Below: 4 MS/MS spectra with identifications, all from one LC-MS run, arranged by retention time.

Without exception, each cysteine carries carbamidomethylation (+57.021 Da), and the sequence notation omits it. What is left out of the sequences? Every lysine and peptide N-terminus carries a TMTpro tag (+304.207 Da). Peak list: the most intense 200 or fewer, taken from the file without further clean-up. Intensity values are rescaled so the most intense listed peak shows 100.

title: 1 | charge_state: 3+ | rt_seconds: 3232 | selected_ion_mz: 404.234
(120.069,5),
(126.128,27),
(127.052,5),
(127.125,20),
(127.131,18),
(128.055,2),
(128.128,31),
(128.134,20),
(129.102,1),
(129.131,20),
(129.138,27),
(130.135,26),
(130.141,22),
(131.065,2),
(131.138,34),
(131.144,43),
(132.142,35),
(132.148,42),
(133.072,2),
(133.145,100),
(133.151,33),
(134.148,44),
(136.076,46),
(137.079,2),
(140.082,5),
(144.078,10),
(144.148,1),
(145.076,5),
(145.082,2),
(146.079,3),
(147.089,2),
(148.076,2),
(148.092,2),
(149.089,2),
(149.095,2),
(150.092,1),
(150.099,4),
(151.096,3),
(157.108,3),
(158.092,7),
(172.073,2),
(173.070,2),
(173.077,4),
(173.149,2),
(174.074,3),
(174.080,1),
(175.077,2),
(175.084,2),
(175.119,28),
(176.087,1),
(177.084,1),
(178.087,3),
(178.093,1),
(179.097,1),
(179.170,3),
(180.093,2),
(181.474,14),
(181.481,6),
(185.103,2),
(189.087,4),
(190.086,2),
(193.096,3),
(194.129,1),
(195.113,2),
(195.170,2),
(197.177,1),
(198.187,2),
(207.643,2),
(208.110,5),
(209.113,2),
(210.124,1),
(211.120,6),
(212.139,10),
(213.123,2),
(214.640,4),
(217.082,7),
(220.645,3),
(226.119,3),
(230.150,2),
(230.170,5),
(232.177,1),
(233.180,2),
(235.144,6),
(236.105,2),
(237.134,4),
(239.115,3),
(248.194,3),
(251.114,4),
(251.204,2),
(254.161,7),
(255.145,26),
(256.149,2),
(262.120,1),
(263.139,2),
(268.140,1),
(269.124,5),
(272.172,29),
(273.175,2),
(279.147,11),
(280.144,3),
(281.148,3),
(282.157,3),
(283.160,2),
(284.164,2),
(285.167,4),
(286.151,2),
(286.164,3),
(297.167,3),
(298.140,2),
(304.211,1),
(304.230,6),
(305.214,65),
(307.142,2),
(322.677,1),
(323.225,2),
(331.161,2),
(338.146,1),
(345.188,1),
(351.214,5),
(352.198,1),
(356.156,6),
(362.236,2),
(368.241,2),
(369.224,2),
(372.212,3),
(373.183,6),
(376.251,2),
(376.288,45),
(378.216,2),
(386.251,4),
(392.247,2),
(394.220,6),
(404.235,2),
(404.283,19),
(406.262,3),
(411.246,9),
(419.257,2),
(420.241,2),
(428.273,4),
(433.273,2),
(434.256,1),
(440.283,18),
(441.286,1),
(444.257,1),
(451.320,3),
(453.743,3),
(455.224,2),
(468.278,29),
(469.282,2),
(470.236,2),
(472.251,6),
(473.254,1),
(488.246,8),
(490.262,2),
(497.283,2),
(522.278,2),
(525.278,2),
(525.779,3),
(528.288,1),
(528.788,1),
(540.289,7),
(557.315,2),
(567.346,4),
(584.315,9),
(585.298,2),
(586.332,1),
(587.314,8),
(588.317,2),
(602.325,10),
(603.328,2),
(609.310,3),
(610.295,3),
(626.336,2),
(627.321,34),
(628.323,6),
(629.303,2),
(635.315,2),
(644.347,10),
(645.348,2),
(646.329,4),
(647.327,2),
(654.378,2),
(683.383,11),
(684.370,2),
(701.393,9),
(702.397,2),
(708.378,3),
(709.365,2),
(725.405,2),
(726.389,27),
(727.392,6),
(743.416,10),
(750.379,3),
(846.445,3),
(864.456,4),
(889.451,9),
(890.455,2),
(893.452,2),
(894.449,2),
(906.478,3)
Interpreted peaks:
| m/z | ion |
|---|---|
| 126.128 | tag reporter |
| 127.125 | tag reporter |
| 127.131 | tag reporter |
| 128.128 | tag reporter |
| 128.134 | tag reporter |
| 129.131 | tag reporter |
| 129.138 | tag reporter |
| 130.135 | tag reporter |
| 130.141 | tag reporter |
| 131.138 | tag reporter |
| 131.144 | tag reporter |
| 132.142 | tag reporter |
| 132.148 | tag reporter |
| 133.145 | tag reporter |
| 133.151 | tag reporter |
| 134.148 | tag reporter |
| 136.076 | immonium Y |
| 137.079 | immonium Y 13C |
| 157.108 | y1-18 |
| 158.092 | y1-17 |
| 175.119 | y1 |
| 214.640 | y3^2 |
| 254.161 | y2-18 |
| 255.145 | y2-17 |
| 256.149 | y2-17 13C |
| 272.172 | y2 |
| 273.175 | y2 13C |
| 305.214 | cleaved tag |
| 322.677 | y5^2 |
| 372.212 | y6^2 |
| 373.183 | int(SER) |
| 404.235 | precursor^3 |
| 411.246 | y3-17 |
| 428.273 | y3 |
| 440.283 | a1 |
| 441.286 | a1 13C |
| 468.278 | b1 |
| 469.282 | b1 13C |
| 470.236 | int(SERP) |
| 472.251 | int(VSER) |
| 473.254 | int(VSER) 13C |
| 540.289 | y4-17 |
| 557.315 | y4 |
| 567.346 | b2 |
| 626.336 | y5-18 |
| 627.321 | y5-17 |
| 628.323 | y5-17 13C |
| 644.347 | y5 |
| 645.348 | y5 13C |
| 654.378 | b3 |
| 725.405 | y6-18 |
| 726.389 | y6-17 |
| 727.392 | y6-17 13C |
| 743.416 | y6 |
Suggested sequence: YVSERPR
Reliability: 99%

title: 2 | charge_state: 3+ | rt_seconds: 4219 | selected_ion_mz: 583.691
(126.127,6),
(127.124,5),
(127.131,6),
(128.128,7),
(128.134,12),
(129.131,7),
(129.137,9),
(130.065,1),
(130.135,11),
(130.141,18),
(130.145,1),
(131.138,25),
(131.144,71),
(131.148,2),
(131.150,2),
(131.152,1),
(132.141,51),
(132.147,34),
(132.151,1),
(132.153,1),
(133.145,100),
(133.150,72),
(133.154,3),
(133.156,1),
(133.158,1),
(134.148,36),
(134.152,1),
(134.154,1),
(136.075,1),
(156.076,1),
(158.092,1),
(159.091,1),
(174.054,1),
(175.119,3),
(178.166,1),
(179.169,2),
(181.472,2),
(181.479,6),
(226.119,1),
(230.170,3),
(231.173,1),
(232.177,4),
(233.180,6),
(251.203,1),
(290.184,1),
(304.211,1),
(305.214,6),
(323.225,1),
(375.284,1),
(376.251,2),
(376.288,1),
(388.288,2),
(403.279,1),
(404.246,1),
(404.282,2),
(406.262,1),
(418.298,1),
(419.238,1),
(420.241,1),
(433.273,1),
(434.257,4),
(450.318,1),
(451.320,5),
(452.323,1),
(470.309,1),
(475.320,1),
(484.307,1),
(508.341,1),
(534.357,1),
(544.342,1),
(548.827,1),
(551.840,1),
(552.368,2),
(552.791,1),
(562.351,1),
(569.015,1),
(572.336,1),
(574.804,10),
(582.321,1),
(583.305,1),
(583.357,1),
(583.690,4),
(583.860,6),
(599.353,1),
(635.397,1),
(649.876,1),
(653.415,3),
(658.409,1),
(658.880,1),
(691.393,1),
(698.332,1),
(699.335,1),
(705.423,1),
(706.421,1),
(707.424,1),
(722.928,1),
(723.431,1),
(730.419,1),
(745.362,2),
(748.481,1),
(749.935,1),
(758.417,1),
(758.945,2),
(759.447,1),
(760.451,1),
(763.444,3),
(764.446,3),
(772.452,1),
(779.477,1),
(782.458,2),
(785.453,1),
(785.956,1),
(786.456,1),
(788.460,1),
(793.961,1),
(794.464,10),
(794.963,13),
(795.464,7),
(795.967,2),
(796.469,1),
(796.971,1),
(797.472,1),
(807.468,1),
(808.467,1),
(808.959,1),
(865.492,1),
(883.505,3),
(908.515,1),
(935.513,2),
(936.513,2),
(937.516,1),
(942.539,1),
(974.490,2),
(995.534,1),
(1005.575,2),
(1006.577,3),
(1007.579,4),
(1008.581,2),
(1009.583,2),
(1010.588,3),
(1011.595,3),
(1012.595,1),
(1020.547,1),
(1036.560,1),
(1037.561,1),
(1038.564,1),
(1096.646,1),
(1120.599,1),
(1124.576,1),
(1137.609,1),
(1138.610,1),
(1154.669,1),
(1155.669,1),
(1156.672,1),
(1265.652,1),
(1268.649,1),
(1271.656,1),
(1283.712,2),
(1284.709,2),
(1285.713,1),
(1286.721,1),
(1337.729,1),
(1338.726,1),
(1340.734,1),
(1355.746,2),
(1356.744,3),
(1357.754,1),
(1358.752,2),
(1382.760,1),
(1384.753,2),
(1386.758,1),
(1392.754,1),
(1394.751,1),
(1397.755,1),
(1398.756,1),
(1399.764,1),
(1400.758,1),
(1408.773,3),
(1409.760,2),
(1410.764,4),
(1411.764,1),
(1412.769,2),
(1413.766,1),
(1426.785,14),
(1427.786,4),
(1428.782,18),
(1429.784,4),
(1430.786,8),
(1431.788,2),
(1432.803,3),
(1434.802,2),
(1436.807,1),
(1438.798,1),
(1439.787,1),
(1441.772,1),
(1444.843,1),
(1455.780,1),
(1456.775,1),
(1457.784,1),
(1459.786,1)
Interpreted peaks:
| m/z | ion |
|---|---|
| 126.127 | tag reporter |
| 127.124 | tag reporter |
| 127.131 | tag reporter |
| 128.128 | tag reporter |
| 128.134 | tag reporter |
| 129.131 | tag reporter |
| 129.137 | tag reporter |
| 130.135 | tag reporter |
| 130.141 | tag reporter |
| 130.145 | tag reporter |
| 131.138 | tag reporter |
| 131.144 | tag reporter |
| 131.148 | tag reporter |
| 131.150 | tag reporter |
| 131.152 | tag reporter |
| 132.141 | tag reporter |
| 132.147 | tag reporter |
| 132.151 | tag reporter |
| 132.153 | tag reporter |
| 133.145 | tag reporter |
| 133.150 | tag reporter |
| 133.154 | tag reporter |
| 133.156 | tag reporter |
| 133.158 | tag reporter |
| 134.148 | tag reporter |
| 134.152 | tag reporter |
| 134.154 | tag reporter |
| 305.214 | cleaved tag |
| 406.262 | a1 |
| 434.257 | b1 |
| 451.320 | y1 |
| 452.323 | y1 13C |
| 484.307 | b3^2 |
| 534.357 | y2-18 |
| 548.827 | b4^2 |
| 552.368 | y2 |
| 583.690 | precursor^3 |
| 599.353 | b5^2 |
| 649.876 | b6^2 |
| 653.415 | y3 |
| 658.409 | y6^2 |
| 764.446 | y4-18 |
| 782.458 | y4 |
| 865.492 | y5-18 |
| 883.505 | y5 |
| 1096.646 | b4 |
Suggested sequence: EKTETTK
Reliability: 90%

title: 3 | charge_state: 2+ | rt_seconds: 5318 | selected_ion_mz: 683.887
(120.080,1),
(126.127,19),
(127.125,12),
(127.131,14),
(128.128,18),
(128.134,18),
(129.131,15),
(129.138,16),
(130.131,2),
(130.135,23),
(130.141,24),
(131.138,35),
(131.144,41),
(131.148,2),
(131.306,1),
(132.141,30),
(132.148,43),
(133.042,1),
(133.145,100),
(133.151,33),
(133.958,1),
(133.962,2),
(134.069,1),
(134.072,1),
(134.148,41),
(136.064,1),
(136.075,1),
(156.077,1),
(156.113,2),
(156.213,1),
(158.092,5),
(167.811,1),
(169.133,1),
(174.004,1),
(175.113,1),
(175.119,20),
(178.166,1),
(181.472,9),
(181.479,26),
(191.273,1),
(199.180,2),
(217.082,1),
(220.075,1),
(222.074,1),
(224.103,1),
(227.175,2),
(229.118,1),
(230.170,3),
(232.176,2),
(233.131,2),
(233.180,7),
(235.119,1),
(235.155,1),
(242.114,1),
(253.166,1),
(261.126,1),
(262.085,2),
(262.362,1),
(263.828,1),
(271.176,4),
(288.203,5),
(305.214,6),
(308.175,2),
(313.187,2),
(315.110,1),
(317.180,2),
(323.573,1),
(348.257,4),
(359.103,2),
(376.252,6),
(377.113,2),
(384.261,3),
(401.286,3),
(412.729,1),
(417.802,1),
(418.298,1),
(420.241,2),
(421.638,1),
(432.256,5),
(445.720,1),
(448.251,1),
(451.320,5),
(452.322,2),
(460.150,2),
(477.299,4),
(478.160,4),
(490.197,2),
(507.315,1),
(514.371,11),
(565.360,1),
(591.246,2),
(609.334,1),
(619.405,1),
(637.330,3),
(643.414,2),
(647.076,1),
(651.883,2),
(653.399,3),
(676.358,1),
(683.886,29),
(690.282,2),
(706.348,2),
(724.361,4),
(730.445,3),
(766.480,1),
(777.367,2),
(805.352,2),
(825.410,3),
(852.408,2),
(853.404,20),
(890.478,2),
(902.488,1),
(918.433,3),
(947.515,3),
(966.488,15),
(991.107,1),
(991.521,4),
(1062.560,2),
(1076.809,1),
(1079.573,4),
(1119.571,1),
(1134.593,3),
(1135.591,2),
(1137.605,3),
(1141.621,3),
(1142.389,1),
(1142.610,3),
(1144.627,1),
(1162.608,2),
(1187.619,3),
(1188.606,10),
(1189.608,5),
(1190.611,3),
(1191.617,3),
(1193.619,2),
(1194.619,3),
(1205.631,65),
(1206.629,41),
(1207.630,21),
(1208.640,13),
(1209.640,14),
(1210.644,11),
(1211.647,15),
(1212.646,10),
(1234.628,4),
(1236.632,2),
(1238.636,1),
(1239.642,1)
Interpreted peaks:
| m/z | ion |
|---|---|
| 126.127 | tag reporter |
| 127.125 | tag reporter |
| 127.131 | tag reporter |
| 128.128 | tag reporter |
| 128.134 | tag reporter |
| 129.131 | tag reporter |
| 129.138 | tag reporter |
| 130.131 | tag reporter |
| 130.135 | tag reporter |
| 130.141 | tag reporter |
| 131.138 | tag reporter |
| 131.144 | tag reporter |
| 131.148 | tag reporter |
| 132.141 | tag reporter |
| 132.148 | tag reporter |
| 133.042 | immonium C(cam) |
| 133.145 | tag reporter |
| 133.151 | tag reporter |
| 134.148 | tag reporter |
| 158.092 | y1-17 |
| 175.119 | y1 |
| 271.176 | y2-17 |
| 288.203 | y2 |
| 305.214 | cleaved tag |
| 348.257 | a1 |
| 359.103 | int(CSE-18) |
| 376.252 | b1 |
| 377.113 | int(CSE) |
| 384.261 | y3-17 |
| 401.286 | y3 |
| 477.299 | b2 |
| 478.160 | int(TCSE) |
| 490.197 | int(CSEI) |
| 514.371 | y4 |
| 609.334 | a3 |
| 637.330 | b3 |
| 643.414 | y5 |
| 683.886 | precursor^2 |
| 706.348 | b4-18 |
| 724.361 | b4 |
| 730.445 | y6 |
| 825.410 | a5 |
| 853.404 | b5 |
| 890.478 | y7 |
| 966.488 | b6 |
| 991.521 | y8 |
| 1079.573 | b7 |
Suggested sequence: ATCSEIILR
Reliability: 99%

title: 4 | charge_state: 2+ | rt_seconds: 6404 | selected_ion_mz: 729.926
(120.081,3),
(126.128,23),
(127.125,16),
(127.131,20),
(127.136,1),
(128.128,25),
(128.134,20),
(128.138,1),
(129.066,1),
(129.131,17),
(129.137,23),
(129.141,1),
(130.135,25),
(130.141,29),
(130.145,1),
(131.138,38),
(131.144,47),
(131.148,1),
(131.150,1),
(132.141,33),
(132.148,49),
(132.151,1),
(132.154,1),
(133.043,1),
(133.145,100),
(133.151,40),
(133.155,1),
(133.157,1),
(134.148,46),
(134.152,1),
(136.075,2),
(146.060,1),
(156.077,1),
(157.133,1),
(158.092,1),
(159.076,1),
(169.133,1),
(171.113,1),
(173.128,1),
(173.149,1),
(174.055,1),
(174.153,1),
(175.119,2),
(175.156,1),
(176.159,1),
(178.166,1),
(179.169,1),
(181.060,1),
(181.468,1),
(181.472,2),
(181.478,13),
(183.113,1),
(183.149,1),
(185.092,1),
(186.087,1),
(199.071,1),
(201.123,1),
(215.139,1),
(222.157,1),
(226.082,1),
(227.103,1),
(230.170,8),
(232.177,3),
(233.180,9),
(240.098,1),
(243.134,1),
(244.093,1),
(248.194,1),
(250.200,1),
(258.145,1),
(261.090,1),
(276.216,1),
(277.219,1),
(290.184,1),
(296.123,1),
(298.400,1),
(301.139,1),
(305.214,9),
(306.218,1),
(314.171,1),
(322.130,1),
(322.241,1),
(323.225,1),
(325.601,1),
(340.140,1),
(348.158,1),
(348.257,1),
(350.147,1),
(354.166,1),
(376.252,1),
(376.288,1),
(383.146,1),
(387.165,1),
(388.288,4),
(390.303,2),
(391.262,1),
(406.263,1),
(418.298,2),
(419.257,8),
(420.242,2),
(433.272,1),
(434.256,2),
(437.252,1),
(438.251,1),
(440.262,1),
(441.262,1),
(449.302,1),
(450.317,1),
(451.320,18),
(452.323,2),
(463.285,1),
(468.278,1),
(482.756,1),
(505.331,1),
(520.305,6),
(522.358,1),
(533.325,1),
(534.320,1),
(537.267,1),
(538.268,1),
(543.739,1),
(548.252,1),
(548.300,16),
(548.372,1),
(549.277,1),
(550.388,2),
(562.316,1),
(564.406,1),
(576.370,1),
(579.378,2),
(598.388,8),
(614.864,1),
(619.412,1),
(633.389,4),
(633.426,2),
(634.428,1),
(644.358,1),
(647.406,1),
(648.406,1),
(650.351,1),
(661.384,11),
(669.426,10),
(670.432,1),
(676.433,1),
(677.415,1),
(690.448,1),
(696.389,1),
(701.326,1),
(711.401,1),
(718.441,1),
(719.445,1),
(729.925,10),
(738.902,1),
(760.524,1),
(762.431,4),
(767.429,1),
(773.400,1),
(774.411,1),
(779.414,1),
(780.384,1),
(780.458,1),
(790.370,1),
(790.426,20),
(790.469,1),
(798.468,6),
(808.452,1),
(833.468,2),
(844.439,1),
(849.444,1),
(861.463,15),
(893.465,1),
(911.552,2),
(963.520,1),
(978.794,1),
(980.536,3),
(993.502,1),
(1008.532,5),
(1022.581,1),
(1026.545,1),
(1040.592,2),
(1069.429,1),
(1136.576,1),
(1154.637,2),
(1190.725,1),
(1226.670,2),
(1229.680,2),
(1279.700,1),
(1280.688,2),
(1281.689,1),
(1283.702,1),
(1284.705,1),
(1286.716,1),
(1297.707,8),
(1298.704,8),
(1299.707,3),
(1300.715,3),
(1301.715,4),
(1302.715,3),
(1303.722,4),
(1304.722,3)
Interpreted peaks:
| m/z | ion |
|---|---|
| 120.081 | immonium F |
| 126.128 | tag reporter |
| 127.125 | tag reporter |
| 127.131 | tag reporter |
| 127.136 | tag reporter |
| 128.128 | tag reporter |
| 128.134 | tag reporter |
| 128.138 | tag reporter |
| 129.131 | tag reporter |
| 129.137 | tag reporter |
| 129.141 | tag reporter |
| 130.135 | tag reporter |
| 130.141 | tag reporter |
| 130.145 | tag reporter |
| 131.138 | tag reporter |
| 131.144 | tag reporter |
| 131.148 | tag reporter |
| 131.150 | tag reporter |
| 132.141 | tag reporter |
| 132.148 | tag reporter |
| 132.151 | tag reporter |
| 132.154 | tag reporter |
| 133.145 | tag reporter |
| 133.151 | tag reporter |
| 133.155 | tag reporter |
| 133.157 | tag reporter |
| 134.148 | tag reporter |
| 134.152 | tag reporter |
| 215.139 | int(EL-28) |
| 243.134 | int(EL) |
| 305.214 | cleaved tag |
| 306.218 | cleaved tag 13C |
| 314.171 | int(LEA) |
| 348.158 | int(EAF) |
| 391.262 | a1 |
| 419.257 | b1 |
| 451.320 | y1 |
| 452.323 | y1 13C |
| 520.305 | a2 |
| 548.300 | b2 |
| 598.388 | y2 |
| 633.389 | a3 |
| 644.358 | b3-17 |
| 661.384 | b3 |
| 669.426 | y3 |
| 670.432 | y3 13C |
| 729.925 | precursor^2 |
| 762.431 | a4 |
| 773.400 | b4-17 |
| 780.458 | y4-18 |
| 790.426 | b4 |
| 798.468 | y4 |
| 833.468 | a5 |
| 844.439 | b5-17 |
| 861.463 | b5 |
| 911.552 | y5 |
| 980.536 | a6 |
| 1008.532 | b6 |
| 1022.581 | y6-18 |
| 1040.592 | y6 |
Suggested sequence: NELEAFK
Reliability: 99%

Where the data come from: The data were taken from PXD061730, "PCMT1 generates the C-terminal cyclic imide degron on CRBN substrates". The study covers Homo sapiens and Mus musculus. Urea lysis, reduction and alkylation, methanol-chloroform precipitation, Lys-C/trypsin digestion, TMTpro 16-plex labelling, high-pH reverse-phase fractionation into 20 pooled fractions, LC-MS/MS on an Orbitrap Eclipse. Experimental condition: run type: fraction series; material: hippocampus; tmt channels: wild type and Crbn knockout mice (4 each); fraction: 4. The peptides come from proteins digested with trypsin. Acquisition: HCD on Orbitrap Eclipse.